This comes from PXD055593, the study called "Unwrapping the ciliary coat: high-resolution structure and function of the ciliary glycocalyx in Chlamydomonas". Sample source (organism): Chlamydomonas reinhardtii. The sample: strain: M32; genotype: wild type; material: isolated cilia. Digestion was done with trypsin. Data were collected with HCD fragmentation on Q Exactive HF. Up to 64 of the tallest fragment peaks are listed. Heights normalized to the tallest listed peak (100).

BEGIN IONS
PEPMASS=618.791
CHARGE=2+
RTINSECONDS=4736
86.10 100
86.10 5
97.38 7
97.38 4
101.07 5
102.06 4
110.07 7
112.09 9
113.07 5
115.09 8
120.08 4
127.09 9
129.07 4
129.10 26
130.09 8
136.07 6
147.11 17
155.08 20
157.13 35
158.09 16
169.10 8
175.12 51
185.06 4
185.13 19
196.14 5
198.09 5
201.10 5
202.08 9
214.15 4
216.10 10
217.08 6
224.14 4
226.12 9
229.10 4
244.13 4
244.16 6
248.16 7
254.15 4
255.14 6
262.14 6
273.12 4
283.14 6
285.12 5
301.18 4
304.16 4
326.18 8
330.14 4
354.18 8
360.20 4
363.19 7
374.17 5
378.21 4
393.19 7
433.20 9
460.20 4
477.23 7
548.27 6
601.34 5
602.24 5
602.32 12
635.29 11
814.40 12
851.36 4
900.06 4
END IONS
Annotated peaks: {"y1": 147.11, "y2": 262.14, "y3": 363.19, "y4": 477.23, "y5": 548.27, "y6": 635.29, "y8": 851.36, "b2": 185.13, "y1-H2O": 129.10, "y1-NH3": 130.09, "y2-H2O": 244.13, "y4-NH3": 460.20, "b3-H2O": 254.15, "a2": 157.13, "a3": 244.16, "internal ASN": 273.12, "internal ASNT": 374.17, "imm. L/I": 86.10}
Assignment: LASNTDSANTDK, 99%
Modified residues: none | Elemental formula: C48H81N15O23 | Monoisotopic mass: 1235.5630 Da | Precursor neutral mass: 1235.567 Da | Specificity: one end was not made by the enzyme | Order not fixed by the main ion series: L1-A2, S3-N4, T5-D6